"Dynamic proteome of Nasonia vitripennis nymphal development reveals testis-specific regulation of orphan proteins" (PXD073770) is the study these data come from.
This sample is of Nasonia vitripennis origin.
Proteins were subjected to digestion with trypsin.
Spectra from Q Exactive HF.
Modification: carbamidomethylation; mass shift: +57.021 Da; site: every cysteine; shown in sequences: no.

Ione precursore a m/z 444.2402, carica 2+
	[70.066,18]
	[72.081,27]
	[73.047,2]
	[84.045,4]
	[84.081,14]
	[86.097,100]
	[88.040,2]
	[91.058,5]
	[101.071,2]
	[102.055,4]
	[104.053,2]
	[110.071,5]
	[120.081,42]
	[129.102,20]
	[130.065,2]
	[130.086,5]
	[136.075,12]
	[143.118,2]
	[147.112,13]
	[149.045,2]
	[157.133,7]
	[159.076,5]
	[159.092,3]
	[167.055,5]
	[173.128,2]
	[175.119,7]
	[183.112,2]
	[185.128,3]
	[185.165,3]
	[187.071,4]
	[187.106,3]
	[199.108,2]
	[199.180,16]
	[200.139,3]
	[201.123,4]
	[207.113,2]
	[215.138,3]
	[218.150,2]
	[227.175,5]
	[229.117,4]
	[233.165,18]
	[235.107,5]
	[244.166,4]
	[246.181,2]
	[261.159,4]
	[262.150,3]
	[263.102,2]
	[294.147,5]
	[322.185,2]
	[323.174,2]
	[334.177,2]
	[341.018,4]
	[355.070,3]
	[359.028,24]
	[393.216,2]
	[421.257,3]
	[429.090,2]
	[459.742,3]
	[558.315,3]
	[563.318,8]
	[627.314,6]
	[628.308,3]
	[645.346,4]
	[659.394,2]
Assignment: LFSFVM[Oxidation]K
Assignment confidence: 0.98
Mods: oxidation on M6; Chemical formula: C43H66N8O10S; Precursor mass error: +4.0 ppm; Share of listed intensity explained: 56%; Backbone bonds with an ion: 4 of 6
Peak assignments: Imm-V 72.081 | Imm-K-NH3 84.081 | Imm-L/I 86.097 | Imm-M 104.053 | Imm-F 120.081 | y1-H2O 129.102 | y1-NH3 130.086 | y1 147.112 | internal FS-CO 207.113 | a2 233.165 | internal FS 235.107 | b2 261.159 | y2 294.147 | internal SFV 334.177 | y3 393.216 | y5-CH4SO 563.318 | y5 627.314